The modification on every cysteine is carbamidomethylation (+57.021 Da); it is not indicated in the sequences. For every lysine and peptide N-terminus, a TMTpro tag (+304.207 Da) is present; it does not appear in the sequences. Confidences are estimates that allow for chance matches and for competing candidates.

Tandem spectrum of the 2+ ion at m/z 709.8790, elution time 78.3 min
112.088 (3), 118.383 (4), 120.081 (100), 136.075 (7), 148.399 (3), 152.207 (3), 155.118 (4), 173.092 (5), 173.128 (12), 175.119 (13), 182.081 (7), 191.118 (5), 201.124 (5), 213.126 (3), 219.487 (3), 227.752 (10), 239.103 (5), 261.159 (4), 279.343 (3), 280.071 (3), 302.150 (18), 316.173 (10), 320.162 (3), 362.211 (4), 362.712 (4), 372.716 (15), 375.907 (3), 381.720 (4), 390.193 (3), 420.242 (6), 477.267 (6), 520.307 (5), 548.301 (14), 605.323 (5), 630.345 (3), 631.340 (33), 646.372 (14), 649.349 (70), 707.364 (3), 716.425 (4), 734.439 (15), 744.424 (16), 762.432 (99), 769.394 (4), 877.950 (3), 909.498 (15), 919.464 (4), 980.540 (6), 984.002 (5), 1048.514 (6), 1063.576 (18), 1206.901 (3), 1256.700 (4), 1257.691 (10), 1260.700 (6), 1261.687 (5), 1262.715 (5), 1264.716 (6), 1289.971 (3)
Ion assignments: 182.081 (y1 +Y), 239.103 (y2 +G), 420.242 (b1 +D), 477.267 (b2 +G), 548.301 (b3 +A), 649.349 (b4 +T), 762.432 (b5 +L), 909.498 (b6 +F), 980.540 (b7 +A), 320.162 (y3-H2O), 631.340 (b4-H2O), 744.424 (b5-H2O), 1063.576 (b8-H2O), 520.307 (a3), 734.439 (a5), 173.092 (int. AT), 173.128 (int. TV-CO), 201.124 (int. TV), 261.159 (int. LF), 362.211 (int. TLF), 120.081 (immonium F), 136.075 (immonium Y)
Leading candidate: DGATLFATVGY (very high, 99%)
Mods: only the fixed ones
Calculated mass: 1417.7414 Da
Error: +1.5 ppm
Explained intensity: 69%
From protein: Histone acetyltransferase type B catalytic subunit (HAT1, O14929)
Residues: 211-221
Species: Homo sapiens
Neutral mass: 1417.743 Da
Specificity: one end was not made by the enzyme
Residues whose order the peaks leave open: T8-V9

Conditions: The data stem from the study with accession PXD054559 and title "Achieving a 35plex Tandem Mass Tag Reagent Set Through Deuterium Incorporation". The sample material stems from Homo sapiens. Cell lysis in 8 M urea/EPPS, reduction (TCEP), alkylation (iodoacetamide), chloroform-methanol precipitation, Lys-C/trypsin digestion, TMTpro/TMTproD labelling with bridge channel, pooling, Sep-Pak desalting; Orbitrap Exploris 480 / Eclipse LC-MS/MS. Recorded for this sample: material: cells. Peptides were produced with trypsin as the protease. Peptide fragmentation: HCD.